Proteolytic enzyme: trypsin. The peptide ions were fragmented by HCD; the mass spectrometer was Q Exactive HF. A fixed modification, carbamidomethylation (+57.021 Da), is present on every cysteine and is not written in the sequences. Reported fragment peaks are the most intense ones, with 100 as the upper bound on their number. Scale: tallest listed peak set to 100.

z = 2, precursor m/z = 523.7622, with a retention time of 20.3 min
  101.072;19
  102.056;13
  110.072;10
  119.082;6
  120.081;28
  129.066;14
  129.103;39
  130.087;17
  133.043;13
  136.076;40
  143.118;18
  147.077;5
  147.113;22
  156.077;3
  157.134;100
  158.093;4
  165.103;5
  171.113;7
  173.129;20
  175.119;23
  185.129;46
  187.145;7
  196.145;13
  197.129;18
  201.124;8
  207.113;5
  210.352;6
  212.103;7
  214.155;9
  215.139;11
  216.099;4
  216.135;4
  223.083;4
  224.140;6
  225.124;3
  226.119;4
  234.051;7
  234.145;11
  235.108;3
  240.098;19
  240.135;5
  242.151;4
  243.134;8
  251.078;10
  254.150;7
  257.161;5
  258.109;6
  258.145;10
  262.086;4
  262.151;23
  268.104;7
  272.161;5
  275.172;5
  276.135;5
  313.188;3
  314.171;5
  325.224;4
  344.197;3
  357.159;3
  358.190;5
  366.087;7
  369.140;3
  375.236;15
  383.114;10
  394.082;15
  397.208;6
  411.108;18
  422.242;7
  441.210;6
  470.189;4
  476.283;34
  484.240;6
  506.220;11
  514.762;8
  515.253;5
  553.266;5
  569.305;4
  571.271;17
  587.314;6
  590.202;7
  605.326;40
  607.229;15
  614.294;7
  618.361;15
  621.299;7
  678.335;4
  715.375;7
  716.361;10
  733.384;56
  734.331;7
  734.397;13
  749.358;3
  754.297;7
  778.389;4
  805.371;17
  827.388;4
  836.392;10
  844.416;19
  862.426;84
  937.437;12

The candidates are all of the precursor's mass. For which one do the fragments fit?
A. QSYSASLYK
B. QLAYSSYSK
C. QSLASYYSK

Choose B, QLAYSSYSK. Count the b and y ions that match: 2 for A, 9 for B and 4 for C.

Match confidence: confident
Matched peaks: a1 = 101.072; y1-H2O = 129.103; y1-NH3 = 130.087; immonium Y = 136.076; y1 = 147.113; a2 = 214.155; y2-H2O = 216.135; b2-H2O = 224.140; b2-NH3 = 225.124; y2 = 234.145; b2 = 242.151; b3 = 313.188; y3 = 397.208; y4 = 484.240; precursor-H2O^2 = 514.762; precursor-NH3^2 = 515.253; y5-H2O = 553.266; y5 = 571.271; y6 = 734.331; y7 = 805.371